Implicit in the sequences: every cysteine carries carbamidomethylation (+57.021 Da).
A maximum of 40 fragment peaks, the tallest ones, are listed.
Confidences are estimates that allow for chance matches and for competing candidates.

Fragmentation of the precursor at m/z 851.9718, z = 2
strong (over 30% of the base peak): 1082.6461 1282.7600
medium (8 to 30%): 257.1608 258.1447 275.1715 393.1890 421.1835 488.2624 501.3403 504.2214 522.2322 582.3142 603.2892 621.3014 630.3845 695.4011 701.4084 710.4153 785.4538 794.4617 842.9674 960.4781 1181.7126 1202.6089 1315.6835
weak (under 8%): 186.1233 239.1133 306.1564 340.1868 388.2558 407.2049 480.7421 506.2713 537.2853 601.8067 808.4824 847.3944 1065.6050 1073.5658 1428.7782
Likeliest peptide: DPAHTVPELIELLQK
Assignment confidence: 99%
Lower-ranked matches: -
Elemental formula: C77H127N19O24; Backbone bonds with an ion: 11 of 14; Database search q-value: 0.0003; Species: Mus musculus; Neutral mass: 1701.929 Da; Residues whose order the peaks leave open: P2-A3, P7-E8, Q14-K15
Peak labels: 239.1133 internal HT | 257.1608 y2-H2O | 258.1447 y2-NH3 | 275.1715 y2 | 306.1564 internal PAH | 340.1868 internal PEL | 388.2558 y3 | 393.1890 a4 | 407.2049 internal PAHT | 421.1835 b4 | 480.7421 b9++ | 501.3403 y4 | 504.2214 b5-H2O | 506.2713 internal PAHTV | 522.2322 b5 | 537.2853 b10++ | 582.3142 internal PELIE | 601.8067 b11++ | 603.2892 b6-H2O | 621.3014 b6 | 630.3845 y5 | 695.4011 internal PELIEL | 701.4084 y12-H2O++ | 710.4153 y12++ | 785.4538 y14-H2O++ | 794.4617 y14++ | 842.9674 p-H2O++ | 847.3944 b8 | 960.4781 b9 | 1073.5658 b10 | 1082.6461 y9 | 1181.7126 y10 | 1202.6089 b11 | 1282.7600 y11 | 1315.6835 b12 | 1428.7782 b13

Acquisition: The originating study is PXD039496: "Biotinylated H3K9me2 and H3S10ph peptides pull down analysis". Taxonomy: Mus musculus. Sample details: strain: EGFP-SSC cell line; material: spermatogonial stem cell lysate; treatment: H3S10ph peptide bait; time: 48 h differentiation co-culture; extract: biotin-streptavidin peptide pull-down, on-bead digest. Enzyme used for proteolysis: trypsin. Source instrument: Orbitrap Fusion Lumos. Processing: isotope clusters collapsed and converted to charge 1; other peaks left as measured.